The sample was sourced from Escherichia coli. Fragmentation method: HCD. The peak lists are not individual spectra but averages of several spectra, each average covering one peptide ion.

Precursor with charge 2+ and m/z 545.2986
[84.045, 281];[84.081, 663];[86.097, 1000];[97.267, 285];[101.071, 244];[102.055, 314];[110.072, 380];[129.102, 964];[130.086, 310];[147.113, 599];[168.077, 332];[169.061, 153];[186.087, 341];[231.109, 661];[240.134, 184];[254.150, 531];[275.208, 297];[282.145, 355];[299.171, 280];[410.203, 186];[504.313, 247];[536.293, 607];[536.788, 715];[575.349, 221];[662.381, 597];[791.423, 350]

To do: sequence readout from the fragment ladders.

With m/z 545.2986 and charge 2+, the precursor has a neutral mass of 1088.583 Da.

y series from the C-terminal end, starting value H2O + H+ (19.018):
y1 147.113: +128.095 = K
y2 275.208: +128.095 = K
y4 504.313: +229.105 = possibly Q + T (order not shown)
y5 575.349: +71.036 = A
y6 662.381: +87.032 = S
y7 791.423: +129.042 = E
Step from the last y ion to MH+: 298.17 = a stretch that the mass alone does not identify

b series | from N-terminus | start H+ (1.007):
b2 186.087: +185.080 = possibly A + N, or G + Q (order not shown)
b3 299.171: +113.084 = L/I

From these steps alone: <185.080>LESA<229.105>KK. L = Leu or Ile.

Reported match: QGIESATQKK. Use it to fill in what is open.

185.080: QG, 185.080 by calculation
229.105: TQ, 229.106 by calculation
The peptide's calculated mass is 1088.583 Da.

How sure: very strong
Peak assignments: {"147.113": "y1", "275.208": "y2", "504.313": "y4", "575.349": "y5", "662.381": "y6", "791.423": "y7", "186.087": "b2", "299.171": "b3", "129.102": "y1-H2O", "130.086": "y1-NH3", "168.077": "b2-H2O", "169.061": "b2-NH3", "282.145": "b3-NH3", "410.203": "b4-H2O", "101.071": "a1", "536.293": "precursor-H2O++", "536.788": "precursor-NH3++", "84.045": "imm. E-H2O", "84.081": "imm. K-NH3", "86.097": "imm. L/I", "102.055": "imm. E"}